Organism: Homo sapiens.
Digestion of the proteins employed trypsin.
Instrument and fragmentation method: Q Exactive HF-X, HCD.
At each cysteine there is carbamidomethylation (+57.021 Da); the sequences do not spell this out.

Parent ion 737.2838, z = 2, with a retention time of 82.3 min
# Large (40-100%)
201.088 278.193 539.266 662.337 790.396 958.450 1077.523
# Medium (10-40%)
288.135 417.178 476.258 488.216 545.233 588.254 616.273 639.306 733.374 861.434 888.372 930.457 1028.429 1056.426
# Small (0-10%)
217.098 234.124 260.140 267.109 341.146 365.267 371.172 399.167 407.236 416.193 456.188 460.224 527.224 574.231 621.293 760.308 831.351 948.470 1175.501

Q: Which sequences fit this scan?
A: AEFS[Phospho]AGAWS[Phospho]EPR[Label:13C(6)] [confident, 99%]

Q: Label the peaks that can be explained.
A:
y2+	278.193
y3+	407.236
y4+	574.231
y5+	760.308
y6+	831.351
y7+	888.372
b2+	201.088
y4-H3PO4+	476.258
y5-H3PO4+	662.337
y6-H3PO4+	733.374
y7-H3PO4+	790.396
y8-H3PO4+	861.434
y9-H3PO4+	1028.429
y10-H3PO4+	1175.501
y10-H3PO4++	588.254
b4-H3PO4+	417.178
b5-H3PO4+	488.216
b6-H3PO4+	545.233
b7-H3PO4+	616.273

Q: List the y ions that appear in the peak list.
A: y2, y3, y4, y5, y6 and y7.